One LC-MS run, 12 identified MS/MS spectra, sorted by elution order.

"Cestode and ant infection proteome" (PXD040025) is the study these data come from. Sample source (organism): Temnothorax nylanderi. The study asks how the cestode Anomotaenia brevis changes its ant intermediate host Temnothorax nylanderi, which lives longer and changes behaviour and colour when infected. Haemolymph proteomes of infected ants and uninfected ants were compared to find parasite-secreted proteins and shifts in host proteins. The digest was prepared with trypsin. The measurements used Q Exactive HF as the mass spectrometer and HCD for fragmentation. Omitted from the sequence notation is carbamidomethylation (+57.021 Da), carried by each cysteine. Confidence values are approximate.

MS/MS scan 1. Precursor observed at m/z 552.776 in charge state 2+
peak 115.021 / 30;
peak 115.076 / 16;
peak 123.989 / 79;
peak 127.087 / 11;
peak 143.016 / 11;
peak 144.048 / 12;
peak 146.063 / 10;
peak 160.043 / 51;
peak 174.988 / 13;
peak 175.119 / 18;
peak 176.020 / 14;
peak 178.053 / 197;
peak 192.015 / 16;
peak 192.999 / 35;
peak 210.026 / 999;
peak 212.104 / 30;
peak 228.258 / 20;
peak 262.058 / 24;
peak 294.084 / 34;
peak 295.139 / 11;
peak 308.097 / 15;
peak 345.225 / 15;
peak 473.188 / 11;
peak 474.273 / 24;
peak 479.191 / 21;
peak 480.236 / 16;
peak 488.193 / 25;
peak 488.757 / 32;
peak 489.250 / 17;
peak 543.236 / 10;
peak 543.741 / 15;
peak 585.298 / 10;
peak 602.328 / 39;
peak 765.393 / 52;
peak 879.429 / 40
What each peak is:
175.119 → y1 +R
345.225 → y3 +GL
474.273 → y4 +E
602.328 → y5 +Q
765.393 → y6 +Y
879.429 → y7 +N
585.298 → y5-NH3
480.236 → y8-NH3++
Candidates:
* AGPNYQEGLR (90%)
PTMs: none; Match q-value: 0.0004; Measured neutral mass: 1103.537 Da

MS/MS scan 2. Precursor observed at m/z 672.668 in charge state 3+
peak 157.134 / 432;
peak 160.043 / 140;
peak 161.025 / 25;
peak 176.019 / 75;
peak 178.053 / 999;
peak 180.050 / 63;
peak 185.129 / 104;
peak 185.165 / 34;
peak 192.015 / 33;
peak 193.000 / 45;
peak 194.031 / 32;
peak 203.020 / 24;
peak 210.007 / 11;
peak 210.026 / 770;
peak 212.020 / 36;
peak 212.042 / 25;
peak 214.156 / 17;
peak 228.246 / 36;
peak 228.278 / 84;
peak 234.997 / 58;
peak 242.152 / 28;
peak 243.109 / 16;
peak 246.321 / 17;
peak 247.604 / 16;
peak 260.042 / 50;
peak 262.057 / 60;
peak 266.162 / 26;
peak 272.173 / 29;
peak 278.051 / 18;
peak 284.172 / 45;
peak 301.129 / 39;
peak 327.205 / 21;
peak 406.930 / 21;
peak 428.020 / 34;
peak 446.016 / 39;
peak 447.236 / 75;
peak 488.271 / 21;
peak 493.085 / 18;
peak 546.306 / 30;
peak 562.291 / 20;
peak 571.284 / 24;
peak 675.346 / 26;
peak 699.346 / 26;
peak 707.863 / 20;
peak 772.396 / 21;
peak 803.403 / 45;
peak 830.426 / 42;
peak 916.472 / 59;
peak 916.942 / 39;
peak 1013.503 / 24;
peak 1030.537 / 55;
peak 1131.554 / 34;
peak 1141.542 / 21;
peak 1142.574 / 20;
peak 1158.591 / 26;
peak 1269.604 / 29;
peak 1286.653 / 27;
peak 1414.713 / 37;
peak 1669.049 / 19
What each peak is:
284.172 → y2 +HK
447.236 → y3 +Y
546.306 → y4 +V
675.346 → y5 +E
803.403 → y6 +Q
1030.537 → y8 +NL
1158.591 → y9 +Q
1286.653 → y10 +Q
1414.713 → y12 +GA
707.863 → y12++
185.129 → b2 +AI
242.152 → b3 +G
266.162 → y2-H2O
1013.503 → y8-NH3
571.284 → y9-NH3++
699.346 → y12-NH3++
157.134 → a2
214.156 → a3
Candidates:
* AIGSGSEGAQQNLQEVYHK (99%)
PTMs: none; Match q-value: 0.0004; Measured neutral mass: 2014.982 Da

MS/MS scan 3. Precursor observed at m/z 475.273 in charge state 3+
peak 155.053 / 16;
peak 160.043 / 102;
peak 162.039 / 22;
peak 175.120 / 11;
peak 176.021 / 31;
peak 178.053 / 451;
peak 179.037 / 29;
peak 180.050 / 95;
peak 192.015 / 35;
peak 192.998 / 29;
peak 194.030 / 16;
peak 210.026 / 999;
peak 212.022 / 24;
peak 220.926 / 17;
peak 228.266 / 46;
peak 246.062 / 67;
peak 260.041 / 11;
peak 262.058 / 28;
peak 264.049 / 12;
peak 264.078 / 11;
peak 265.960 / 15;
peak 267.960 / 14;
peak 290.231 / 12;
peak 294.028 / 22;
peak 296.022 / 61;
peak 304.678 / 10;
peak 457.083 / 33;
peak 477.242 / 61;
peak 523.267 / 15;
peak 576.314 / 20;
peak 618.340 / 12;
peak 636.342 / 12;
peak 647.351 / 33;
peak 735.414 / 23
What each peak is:
175.120 → y1 +R
477.242 → y5
576.314 → y6 +V
523.267 → b5
636.342 → b6 +I
735.414 → b7 +V
618.340 → b6-H2O
Candidates:
* AQVHSIVLVGGSTR (90%)
PTMs: none; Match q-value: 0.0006; Measured neutral mass: 1422.797 Da

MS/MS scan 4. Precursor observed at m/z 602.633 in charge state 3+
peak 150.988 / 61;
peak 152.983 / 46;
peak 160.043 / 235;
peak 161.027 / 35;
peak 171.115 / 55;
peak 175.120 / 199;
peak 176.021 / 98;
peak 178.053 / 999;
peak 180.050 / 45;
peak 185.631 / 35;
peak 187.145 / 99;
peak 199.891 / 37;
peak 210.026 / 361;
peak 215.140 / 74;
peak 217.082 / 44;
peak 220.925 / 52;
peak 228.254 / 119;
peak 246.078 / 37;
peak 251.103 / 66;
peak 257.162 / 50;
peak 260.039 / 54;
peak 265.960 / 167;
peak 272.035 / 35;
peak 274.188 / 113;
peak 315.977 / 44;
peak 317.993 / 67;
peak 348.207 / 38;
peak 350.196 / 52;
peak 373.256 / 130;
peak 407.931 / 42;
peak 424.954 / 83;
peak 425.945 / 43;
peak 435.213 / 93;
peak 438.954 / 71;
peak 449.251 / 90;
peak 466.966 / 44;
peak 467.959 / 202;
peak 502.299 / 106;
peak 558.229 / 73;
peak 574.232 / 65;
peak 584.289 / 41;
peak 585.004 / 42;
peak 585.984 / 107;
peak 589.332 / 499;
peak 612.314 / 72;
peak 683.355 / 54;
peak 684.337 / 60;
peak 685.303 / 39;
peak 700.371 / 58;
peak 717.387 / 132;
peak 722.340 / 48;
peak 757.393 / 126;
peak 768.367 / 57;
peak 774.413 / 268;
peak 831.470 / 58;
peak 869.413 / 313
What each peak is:
175.120 → y1 +R
274.188 → y2 +V
373.256 → y3 +V
502.299 → y4 +E
589.332 → y5 +S
717.387 → y6 +Q
774.413 → y7 +G
449.251 → b4
612.314 → b5 +Y
683.355 → b6 +A
869.413 → b8 +AD
435.213 → b8++
257.162 → y2-NH3
700.371 → y6-NH3
350.196 → y6-H2O++
757.393 → y7-NH3
171.115 → a2
Candidates:
* TPLHYAADYGQSEVVR (99%)
PTMs: none; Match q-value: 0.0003; Measured neutral mass: 1804.877 Da

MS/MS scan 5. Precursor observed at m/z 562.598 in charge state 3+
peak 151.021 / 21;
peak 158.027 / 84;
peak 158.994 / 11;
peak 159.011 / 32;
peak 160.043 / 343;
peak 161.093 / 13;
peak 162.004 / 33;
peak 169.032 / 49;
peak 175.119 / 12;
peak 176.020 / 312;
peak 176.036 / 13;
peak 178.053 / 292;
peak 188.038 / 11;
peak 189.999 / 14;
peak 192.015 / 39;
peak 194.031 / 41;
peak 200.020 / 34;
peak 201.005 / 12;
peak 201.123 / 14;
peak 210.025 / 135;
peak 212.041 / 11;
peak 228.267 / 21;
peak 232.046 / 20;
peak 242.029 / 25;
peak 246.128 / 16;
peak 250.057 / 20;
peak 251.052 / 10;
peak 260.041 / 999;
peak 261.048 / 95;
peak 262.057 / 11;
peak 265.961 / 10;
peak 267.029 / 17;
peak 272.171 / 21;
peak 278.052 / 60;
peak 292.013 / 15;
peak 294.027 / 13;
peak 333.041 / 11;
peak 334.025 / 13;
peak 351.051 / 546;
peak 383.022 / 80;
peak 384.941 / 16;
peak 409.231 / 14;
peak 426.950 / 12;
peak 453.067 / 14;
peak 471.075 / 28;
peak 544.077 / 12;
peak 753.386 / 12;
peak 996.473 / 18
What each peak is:
175.119 → y1 +R
272.171 → y2 +P
409.231 → y3 +H
753.386 → y6 +CAL
996.473 → y8 +NE
161.093 → a2
Candidates:
* TSCIDINECALHPR (90%)
PTMs: only the fixed ones; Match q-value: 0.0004; Measured neutral mass: 1684.772 Da

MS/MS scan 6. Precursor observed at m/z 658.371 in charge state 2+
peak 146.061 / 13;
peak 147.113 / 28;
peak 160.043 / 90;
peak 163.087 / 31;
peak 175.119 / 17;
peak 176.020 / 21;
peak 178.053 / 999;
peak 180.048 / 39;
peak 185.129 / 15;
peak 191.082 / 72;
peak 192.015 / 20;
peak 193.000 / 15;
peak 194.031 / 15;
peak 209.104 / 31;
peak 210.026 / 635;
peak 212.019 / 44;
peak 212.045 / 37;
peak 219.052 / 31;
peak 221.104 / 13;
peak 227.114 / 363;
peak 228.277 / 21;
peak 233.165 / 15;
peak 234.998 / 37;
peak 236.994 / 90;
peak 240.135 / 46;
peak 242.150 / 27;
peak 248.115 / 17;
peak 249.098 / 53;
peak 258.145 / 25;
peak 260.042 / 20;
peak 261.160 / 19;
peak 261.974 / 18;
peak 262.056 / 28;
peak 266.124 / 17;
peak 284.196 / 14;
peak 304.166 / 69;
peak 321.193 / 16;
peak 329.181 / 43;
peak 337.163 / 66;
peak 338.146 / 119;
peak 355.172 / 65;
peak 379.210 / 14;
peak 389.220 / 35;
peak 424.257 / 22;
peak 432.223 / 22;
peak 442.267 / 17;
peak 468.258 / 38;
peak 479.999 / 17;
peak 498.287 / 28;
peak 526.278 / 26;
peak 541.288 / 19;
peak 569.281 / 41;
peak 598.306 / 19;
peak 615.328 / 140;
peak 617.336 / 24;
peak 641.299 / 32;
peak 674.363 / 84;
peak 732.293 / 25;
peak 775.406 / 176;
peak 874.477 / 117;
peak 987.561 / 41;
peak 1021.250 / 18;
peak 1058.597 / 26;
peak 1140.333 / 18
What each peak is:
175.119 → y1 +R
617.336 → y7
674.363 → y8 +G
775.406 → y9 +T
874.477 → y10 +V
987.561 → y11 +L
1058.597 → y12 +A
258.145 → b3 +GTV
329.181 → b4 +A
442.267 → b5 +L
240.135 → b3-H2O
424.257 → b5-H2O
Candidates:
* GTVALVTGGASGLGR (90%)
PTMs: none; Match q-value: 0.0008; Measured neutral mass: 1314.727 Da

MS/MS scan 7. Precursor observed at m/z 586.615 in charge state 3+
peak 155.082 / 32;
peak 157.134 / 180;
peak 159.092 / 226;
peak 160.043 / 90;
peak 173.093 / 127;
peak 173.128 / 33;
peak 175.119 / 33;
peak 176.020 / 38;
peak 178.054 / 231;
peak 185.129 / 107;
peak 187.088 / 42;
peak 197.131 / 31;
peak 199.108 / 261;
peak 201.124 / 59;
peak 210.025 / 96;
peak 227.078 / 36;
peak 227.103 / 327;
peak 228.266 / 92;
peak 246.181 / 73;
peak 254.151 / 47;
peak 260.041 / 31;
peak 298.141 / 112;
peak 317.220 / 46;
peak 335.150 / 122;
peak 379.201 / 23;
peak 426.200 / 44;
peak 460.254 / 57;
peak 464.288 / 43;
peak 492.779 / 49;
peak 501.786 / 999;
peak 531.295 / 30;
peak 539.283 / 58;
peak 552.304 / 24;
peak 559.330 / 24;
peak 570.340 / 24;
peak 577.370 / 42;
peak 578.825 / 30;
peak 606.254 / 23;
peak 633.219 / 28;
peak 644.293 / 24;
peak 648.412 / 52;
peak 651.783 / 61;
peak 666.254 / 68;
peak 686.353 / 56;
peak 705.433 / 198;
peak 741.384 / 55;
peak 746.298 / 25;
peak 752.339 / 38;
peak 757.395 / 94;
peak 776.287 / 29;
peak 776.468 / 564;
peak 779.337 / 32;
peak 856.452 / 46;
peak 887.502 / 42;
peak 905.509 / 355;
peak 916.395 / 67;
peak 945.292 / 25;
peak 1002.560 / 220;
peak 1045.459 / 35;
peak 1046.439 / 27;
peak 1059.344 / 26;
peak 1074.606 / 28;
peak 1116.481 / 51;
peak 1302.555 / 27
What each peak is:
175.119 → y1 +R
335.150 → y2 +C
666.254 → y5 +SED
779.337 → y6 +L
916.395 → y7 +H
1116.481 → y9 +AE
1302.555 → y10 +W
651.783 → y10++
185.129 → b2 +AL
157.134 → a2
159.092 → immonium W
Candidates:
* ALATVWAEHLSEDCR (99%)
PTMs: only the fixed ones; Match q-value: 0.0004; Protein match: 60S ribosomal protein L3 (LOC112465834, A0A6J1R5A3); Measured neutral mass: 1756.823 Da

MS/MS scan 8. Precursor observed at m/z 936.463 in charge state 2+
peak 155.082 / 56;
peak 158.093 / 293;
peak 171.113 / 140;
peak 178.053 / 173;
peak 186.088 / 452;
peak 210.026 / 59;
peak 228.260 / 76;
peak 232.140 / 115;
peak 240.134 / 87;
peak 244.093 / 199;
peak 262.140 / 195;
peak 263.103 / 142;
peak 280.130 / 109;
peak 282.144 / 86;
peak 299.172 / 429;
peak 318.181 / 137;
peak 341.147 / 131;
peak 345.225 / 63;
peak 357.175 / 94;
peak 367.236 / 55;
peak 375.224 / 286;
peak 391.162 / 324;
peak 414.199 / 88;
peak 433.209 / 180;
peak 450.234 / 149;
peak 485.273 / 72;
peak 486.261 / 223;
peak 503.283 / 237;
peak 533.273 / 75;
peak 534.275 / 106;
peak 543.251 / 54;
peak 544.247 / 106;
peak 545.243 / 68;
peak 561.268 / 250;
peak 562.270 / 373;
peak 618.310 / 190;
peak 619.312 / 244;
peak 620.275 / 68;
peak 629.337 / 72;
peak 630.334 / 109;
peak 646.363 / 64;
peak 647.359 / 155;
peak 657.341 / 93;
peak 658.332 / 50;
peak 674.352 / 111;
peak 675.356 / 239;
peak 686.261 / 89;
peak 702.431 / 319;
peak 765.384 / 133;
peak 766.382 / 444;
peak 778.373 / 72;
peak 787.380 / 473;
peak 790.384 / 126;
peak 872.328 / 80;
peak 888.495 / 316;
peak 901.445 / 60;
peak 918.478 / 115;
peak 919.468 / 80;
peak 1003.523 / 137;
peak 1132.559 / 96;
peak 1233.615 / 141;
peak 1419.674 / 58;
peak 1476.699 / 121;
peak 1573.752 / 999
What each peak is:
232.140 → y2 +GR
345.225 → y3 +I
702.431 → y6 +PLF
888.495 → y8 +GE
1003.523 → y9 +D
1132.559 → y10 +E
1233.615 → y11 +T
1419.674 → y13 +GE
1476.699 → y14 +G
1573.752 → y15 +P
787.380 → y15++
186.088 → b2 +NA
299.172 → b3 +I
778.373 → y15-H2O++
282.144 → b3-NH3
158.093 → a2
244.093 → int(GGE)
318.181 → int(FIG)
341.147 → int(PGGE)
Candidates:
* NAIPGGETEDGEPLFIGR (99%)
PTMs: none; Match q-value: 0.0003; Measured neutral mass: 1870.911 Da

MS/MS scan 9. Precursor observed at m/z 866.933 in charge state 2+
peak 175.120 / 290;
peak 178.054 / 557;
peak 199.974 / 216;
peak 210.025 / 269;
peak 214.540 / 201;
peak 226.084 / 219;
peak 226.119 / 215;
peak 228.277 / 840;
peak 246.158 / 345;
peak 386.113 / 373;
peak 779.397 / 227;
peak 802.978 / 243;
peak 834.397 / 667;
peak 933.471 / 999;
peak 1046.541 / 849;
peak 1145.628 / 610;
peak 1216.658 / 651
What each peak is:
175.120 → y1 +R
246.158 → y2 +A
834.397 → y8
933.471 → y9 +V
1046.541 → y10 +I
1145.628 → y11 +V
1216.658 → y12 +A
226.084 → b2-H2O
386.113 → b3-H2O
Candidates:
* ENCLAVIVGTVTDDAR (90%)
PTMs: only the fixed ones; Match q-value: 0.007; Protein match: Large ribosomal subunit protein eL18 (LOC112458780, A0A6J1QC53); Measured neutral mass: 1731.851 Da

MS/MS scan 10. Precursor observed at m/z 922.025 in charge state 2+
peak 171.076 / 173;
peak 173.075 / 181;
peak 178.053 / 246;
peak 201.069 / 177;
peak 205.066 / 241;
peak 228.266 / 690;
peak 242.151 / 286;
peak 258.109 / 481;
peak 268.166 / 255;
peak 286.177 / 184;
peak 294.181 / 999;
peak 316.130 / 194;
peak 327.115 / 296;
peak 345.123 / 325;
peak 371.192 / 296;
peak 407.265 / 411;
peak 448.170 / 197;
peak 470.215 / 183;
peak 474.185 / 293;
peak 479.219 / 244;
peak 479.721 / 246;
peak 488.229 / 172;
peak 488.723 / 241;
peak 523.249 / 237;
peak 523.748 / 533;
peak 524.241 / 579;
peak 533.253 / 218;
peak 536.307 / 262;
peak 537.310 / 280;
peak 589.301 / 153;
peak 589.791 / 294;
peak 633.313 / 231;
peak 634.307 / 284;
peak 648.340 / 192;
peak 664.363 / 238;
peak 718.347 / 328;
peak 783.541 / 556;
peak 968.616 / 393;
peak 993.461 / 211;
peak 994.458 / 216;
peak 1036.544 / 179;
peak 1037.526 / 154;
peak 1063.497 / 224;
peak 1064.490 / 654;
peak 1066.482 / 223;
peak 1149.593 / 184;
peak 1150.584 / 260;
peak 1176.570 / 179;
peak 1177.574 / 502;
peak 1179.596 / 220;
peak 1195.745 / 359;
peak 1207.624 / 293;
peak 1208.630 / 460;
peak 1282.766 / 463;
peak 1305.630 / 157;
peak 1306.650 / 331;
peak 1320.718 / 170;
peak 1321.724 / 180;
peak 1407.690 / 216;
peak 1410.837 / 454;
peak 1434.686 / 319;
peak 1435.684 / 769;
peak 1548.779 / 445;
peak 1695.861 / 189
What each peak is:
783.541 → y7
968.616 → y9 +GQ
1195.745 → y12 +GGI
1282.766 → y13 +S
1410.837 → y15 +GA
286.177 → b3 +VSV
268.166 → b3-H2O
Candidates:
* VSVM(ox)GASGGIGQPLSLLLK (90%)
PTMs: oxidation on M4; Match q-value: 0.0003; Measured neutral mass: 1842.035 Da

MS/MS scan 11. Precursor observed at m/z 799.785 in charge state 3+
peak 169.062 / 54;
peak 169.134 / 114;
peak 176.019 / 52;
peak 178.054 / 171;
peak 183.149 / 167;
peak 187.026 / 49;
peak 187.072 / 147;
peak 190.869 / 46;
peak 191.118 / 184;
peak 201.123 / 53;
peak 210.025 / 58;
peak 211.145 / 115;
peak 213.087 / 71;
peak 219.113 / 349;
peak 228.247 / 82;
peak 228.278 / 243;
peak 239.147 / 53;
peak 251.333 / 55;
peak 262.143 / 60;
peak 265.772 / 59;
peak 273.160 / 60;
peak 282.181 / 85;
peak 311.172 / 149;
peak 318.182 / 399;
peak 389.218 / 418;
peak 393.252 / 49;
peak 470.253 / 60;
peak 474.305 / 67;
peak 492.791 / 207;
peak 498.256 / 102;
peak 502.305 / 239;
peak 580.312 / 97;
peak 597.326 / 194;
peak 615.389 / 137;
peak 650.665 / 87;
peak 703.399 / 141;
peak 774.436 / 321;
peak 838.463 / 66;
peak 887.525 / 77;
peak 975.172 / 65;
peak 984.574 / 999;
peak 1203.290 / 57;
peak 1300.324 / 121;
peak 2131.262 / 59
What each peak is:
703.399 → y6
774.436 → y7 +A
887.525 → y8 +I
984.574 → y9 +P
492.791 → y9++
219.113 → b2 +AF
318.182 → b3 +V
389.218 → b4 +A
502.305 → b5 +I
615.389 → b6 +I
191.118 → a2
474.305 → a5
183.149 → int(PI-CO)
201.123 → int(IS)
211.145 → int(PI)
282.181 → int(PIA)
311.172 → int(NPV)
498.256 → int(PIASE)
597.326 → int(PIASEV)
Candidates:
* AFVAIISNPVNSTVPIASEVLQK (90%)
PTMs: none; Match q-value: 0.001; Measured neutral mass: 2396.333 Da

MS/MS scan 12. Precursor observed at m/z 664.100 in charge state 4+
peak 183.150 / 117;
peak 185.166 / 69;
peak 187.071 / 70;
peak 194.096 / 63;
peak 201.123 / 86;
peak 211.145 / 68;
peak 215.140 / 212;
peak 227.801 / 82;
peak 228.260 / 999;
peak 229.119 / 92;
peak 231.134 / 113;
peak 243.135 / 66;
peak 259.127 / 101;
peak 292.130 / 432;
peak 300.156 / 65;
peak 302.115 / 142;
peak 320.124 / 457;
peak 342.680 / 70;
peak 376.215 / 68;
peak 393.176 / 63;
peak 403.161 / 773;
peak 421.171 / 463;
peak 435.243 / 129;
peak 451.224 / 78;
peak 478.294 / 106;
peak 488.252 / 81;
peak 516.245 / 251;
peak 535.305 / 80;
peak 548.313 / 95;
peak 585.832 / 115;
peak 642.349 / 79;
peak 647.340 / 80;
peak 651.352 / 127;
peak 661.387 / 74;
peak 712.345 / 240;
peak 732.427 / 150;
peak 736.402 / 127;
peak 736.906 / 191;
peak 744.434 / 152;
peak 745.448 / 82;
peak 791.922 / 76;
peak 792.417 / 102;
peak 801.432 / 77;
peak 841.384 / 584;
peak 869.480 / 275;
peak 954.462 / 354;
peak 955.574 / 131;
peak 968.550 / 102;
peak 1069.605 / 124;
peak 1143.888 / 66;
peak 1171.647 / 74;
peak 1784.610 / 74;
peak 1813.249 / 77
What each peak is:
376.215 → y3 +TQK
548.313 → y5 +TA
661.387 → y6 +I
732.427 → y7 +A
869.480 → y8 +H
435.243 → y8++
968.550 → y9 +V
1069.605 → y10 +T
535.305 → y10++
585.832 → y11++ +T
651.352 → y12++ +M
736.402 → y14++ +GL
451.224 → b4
712.345 → b6 +NF
841.384 → b7 +E
954.462 → b8 +I
642.349 → y12-H2O++
791.922 → y15-H2O++
792.417 → y15-NH3++
300.156 → int(EGL)
736.906 → y14++ iso1
Candidates:
* VVHDNFEIVEGLMTTVHAITATQK (99%)
PTMs: none; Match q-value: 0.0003; Protein match: Glyceraldehyde-3-phosphate dehydrogenase (LOC112463661, A0A6J1QTZ3); Measured neutral mass: 2652.371 Da